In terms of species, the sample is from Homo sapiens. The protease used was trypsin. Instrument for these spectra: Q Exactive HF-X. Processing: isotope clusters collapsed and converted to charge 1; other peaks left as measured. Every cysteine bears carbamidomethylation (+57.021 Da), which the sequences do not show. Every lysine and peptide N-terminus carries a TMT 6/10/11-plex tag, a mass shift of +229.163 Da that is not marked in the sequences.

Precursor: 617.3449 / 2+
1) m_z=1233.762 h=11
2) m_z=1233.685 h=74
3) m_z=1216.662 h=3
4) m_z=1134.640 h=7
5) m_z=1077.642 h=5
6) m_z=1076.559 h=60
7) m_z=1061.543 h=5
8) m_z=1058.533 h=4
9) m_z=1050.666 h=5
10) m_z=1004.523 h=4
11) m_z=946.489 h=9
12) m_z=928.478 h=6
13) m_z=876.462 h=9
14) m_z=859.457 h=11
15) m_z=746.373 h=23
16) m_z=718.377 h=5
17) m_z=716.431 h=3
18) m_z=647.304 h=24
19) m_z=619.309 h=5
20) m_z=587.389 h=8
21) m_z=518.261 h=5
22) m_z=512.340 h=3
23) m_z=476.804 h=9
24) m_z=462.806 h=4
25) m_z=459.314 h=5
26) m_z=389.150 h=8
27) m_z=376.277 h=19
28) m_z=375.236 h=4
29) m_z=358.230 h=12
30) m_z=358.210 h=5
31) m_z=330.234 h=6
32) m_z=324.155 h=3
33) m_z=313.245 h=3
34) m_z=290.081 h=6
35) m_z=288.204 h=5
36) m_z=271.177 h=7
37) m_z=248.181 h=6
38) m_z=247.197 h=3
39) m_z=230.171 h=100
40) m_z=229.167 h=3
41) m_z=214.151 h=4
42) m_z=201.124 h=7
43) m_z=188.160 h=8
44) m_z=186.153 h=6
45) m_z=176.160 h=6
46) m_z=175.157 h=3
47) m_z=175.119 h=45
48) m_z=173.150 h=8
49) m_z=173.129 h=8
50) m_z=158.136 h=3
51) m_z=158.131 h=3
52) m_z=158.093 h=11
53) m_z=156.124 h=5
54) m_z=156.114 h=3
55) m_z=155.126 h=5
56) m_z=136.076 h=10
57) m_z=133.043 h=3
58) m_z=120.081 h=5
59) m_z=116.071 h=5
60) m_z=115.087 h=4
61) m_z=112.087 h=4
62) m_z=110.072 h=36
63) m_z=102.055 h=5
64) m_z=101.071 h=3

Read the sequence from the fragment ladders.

Precursor at m/z 617.3449 and 2+, hence neutral mass 1232.675 Da.

Reading from the C-terminal end, the y series starts at water plus a proton (19.018):
y1 175.119: +156.101 = R
y2 288.204: +113.085 = L/I
y3 375.236: +87.032 = S
y5 587.389: +212.153 = a gap that could be L/I + V
y6 716.431: +129.042 = E
y7 876.462: +160.031 = C(+57.02)
MH+ minus the last y ion: 357.22 = Q with the terminal +229.16

b series | from N-terminus | start H+ (1.007):
b1 358.230: +357.223 = Q with the terminal +229.16
b2 518.261: +160.031 = C(+57.02)
b3 647.304: +129.043 = E
b4 746.373: +99.069 = V
b5 859.457: +113.084 = L/I
b6 946.489: +87.032 = S
Remaining mass between the last b ion and MH+ - H2O: 269.18 = a gap that could be L/I + R

The matched peptide is QCEVLSIR, calculated mass 1232.675 Da. The masses do not tell L from I, so that choice is not read from the ladders.

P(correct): 99%
Fragment matches:
101.071,Imm-Q
102.055,Imm-E
112.087,Imm-R-NH3
133.043,Imm-C(cam)
158.093,y1-NH3
175.119,y1
230.171,tag ion
271.177,y2-NH3
288.204,y2
330.234,a1
358.210,y3-NH3
358.230,b1
375.236,y3
389.150,int. CEV
518.261,b2
587.389,y5
619.309,a3
647.304,b3
716.431,y6
718.377,a4
746.373,b4
859.457,b5
876.462,y7
928.478,b6-H2O
946.489,b6
1233.685,prec